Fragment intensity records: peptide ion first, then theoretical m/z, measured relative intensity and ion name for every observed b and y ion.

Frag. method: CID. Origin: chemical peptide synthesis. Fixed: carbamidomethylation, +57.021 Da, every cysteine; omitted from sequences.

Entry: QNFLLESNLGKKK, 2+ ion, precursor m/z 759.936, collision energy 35
```
275.208(16.7) y2
390.177(16.7) b3
460.324(16.7) y4
503.261(8.3) b4
508.809(8.3) y9^2+
565.351(16.7) y10^2+
573.408(16.7) y5
638.885(41.7) y11^2+
686.883(50.0) b12^2+
687.451(100.0) y6
695.906(75.0) y12^2+
745.388(33.3) b6
774.483(66.7) y7
903.526(100.0) y8
946.463(8.3) b8
1016.610(91.7) y9
1059.547(16.7) b9
1129.694(41.7) y10
1244.663(8.3) b11
1276.762(25.0) y11
1372.758(16.7) b12
```

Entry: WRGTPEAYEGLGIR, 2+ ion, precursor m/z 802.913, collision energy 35
```
288.203(1.6) y2
343.188(26.2) b2
345.224(4.9) y3
399.698(4.9) b7^2+
400.209(4.9) b3
404.222(1.6) y7^2+
439.740(3.3) y8^2+
458.309(6.6) y4
481.230(3.3) b8^2+
501.257(13.1) b4
504.261(3.3) y9^2+
515.330(100.0) y5
545.751(8.2) b9^2+
552.788(6.6) y10^2+
574.262(4.9) b10^2+
598.310(6.6) b5
603.312(3.3) y11^2+
630.804(1.6) b11^2+
631.822(6.6) y12^2+
644.373(16.4) y6
659.315(11.5) b12^2+
709.873(14.8) y13^2+
715.857(3.3) b13^2+
727.352(55.8) b6
807.436(6.6) y7
878.473(72.1) y8
961.453(14.8) b8
1007.516(6.6) y9
1090.495(86.9) b9
1104.568(88.5) y10
1147.517(18.0) b10
1205.616(14.8) y11
1260.601(19.7) b11
1262.638(93.5) y12
1317.622(19.7) b12
1430.706(31.2) b13
```

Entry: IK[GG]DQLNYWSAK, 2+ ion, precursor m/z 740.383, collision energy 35
```
218.150(2.0) y2
305.182(16.0) y3
356.229(13.0) b2
471.256(15.0) b3
491.261(24.0) y4
505.259(1.0) y8^2+
599.315(8.0) b4
631.812(1.0) b9^2+
654.325(21.0) y5
667.330(2.0) b10^2+
683.841(100.0) y10^2+
712.399(21.0) b5
768.367(30.0) y6
826.442(7.0) b6
881.452(20.0) y7
989.505(11.0) b7
1009.510(22.0) y8
1124.537(92.0) y9
1175.584(11.0) b8
1262.616(4.0) b9
1333.654(5.0) b10
```

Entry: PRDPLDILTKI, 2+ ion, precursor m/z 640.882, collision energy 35
```
254.161(16.0) b2
260.197(18.0) y2
290.166(2.0) b5^2+
347.680(2.0) b6^2+
351.723(3.0) y6^2+
361.245(25.0) y3
369.188(75.0) b3
404.222(3.0) b7^2+
408.265(3.0) y7^2+
460.764(4.0) b8^2+
466.241(4.0) b4
474.329(12.0) y4
511.287(27.0) b9^2+
514.305(2.0) y9^2+
575.335(100.0) b10^2+
579.325(13.0) b5
587.413(54.0) y5
592.356(4.0) y10^2+
694.352(67.0) b6
702.440(5.0) y6
807.436(34.0) b7
912.576(88.0) y8
920.520(92.0) b8
1021.568(73.0) b9
1027.603(12.0) y9
1149.663(5.0) b10
```

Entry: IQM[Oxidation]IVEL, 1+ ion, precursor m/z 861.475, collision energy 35
```
261.145(2.0) y2
360.213(11.0) y3
389.185(15.0) b3
473.297(5.0) y4
502.269(23.0) b4
601.338(84.0) b5
620.332(14.0) y5
730.380(100.0) b6
748.391(2.0) y6
```

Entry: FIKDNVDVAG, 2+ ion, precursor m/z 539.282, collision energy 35
```
246.145(3.0) y3
261.160(9.0) b2
361.172(8.0) y4
389.255(6.0) b3
416.714(8.0) b7^2+
460.240(4.0) y5
465.748(2.0) y9^2+
466.248(56.0) b8^2+
501.766(100.0) b9^2+
504.282(4.0) b4
574.283(2.0) y6
618.325(4.0) b5
689.310(5.0) y7
717.393(26.0) b6
817.405(27.0) y8
832.420(26.0) b7
931.488(69.0) b8
```

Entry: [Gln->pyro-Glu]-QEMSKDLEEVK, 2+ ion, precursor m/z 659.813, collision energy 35
```
241.082(3.0) b2
246.181(41.0) y2
309.179(1.0) y5^2+
372.122(10.0) b3
375.224(14.0) y3
408.184(1.0) b7^2+
430.740(9.0) y7^2+
459.154(13.0) b4
474.256(21.0) y8^2+
504.266(16.0) y4
537.226(1.0) b9^2+
539.776(49.0) y9^2+
586.761(3.0) b10^2+
587.249(6.0) b5
617.350(60.0) y5
702.276(59.0) b6
732.377(100.0) y6
815.360(18.0) b7
860.472(25.0) y7
944.403(24.0) b8
947.504(23.0) y8
1073.446(50.0) b9
1078.545(4.0) y9
1172.514(26.0) b10
```

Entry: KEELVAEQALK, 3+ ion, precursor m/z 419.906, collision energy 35
```
130.602(3.0) y2^2+
147.113(10.0) y1
250.639(2.0) b4^2+
258.145(1.0) b2
260.197(11.0) y2
294.671(5.0) y5^2+
300.174(47.0) b5^2+
330.190(97.0) y6^2+
331.234(11.0) y3
335.692(20.0) b6^2+
379.724(11.0) y7^2+
387.187(2.0) b3
400.213(13.0) b7^2+
459.293(18.0) y4
464.243(7.0) b8^2+
499.761(10.0) b9^2+
500.271(100.0) b4
556.303(30.0) b10^2+
588.335(34.0) y5
599.340(70.0) b5
659.372(92.0) y6
670.377(8.0) b6
799.420(1.0) b7
998.515(1.0) b9
```

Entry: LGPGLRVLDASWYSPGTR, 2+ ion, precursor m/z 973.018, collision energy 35
```
430.241(6.0) y4
517.273(4.0) y5
594.372(3.0) b6
676.336(6.0) y12^2+
680.336(4.0) y6
693.441(1.0) b7
754.386(2.0) y13^2+
806.525(3.0) b8
866.416(4.0) y7
887.965(3.0) y16^2+
916.476(2.0) y17^2+
921.552(98.0) b9
953.448(4.0) y8
992.589(2.0) b10
1024.485(100.0) y9
1079.621(2.0) b11
1139.512(8.0) y10
1252.596(6.0) y11
1265.700(3.0) b12
1351.664(7.0) y12
1428.763(6.0) b13
1515.795(9.0) b14
1612.848(2.0) b15
1770.917(2.0) b17
```

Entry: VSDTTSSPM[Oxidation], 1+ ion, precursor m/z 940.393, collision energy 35
```
263.106(8.5) y2
350.138(22.5) y3
403.182(2.8) b4
437.170(9.9) y4
504.230(4.2) b5
538.218(9.9) y5
591.262(4.2) b6
639.265(8.5) y6
678.294(100.0) b7
754.292(8.5) y7
775.347(12.7) b8
```

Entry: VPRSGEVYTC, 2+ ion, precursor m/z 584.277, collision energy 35
```
179.048(17.0) y1
280.096(50.0) y2
353.230(4.0) b3
440.262(1.0) b4
443.159(30.0) y3
444.732(2.0) b8^2+
486.216(11.0) y8^2+
495.256(6.0) b9^2+
497.283(3.0) b5
534.743(23.0) y9^2+
542.228(6.0) y4
626.326(19.0) b6
725.394(63.0) b7
728.292(1.0) y6
815.324(3.0) y7
888.457(100.0) b8
971.425(13.0) y8
989.505(72.0) b9
1068.478(1.0) y9
```

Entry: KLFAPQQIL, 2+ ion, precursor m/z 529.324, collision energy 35
```
230.650(1.0) b4^2+
242.186(2.0) b2
245.186(9.0) y2
373.245(3.0) y3
389.255(21.0) b3
407.235(25.0) b7^2+
460.292(68.0) b4
463.777(100.0) b8^2+
501.303(3.0) y4
557.345(2.0) b5
598.356(43.0) y5
669.393(20.0) y6
685.403(8.0) b6
813.462(35.0) b7
816.461(3.0) y7
926.546(12.0) b8
```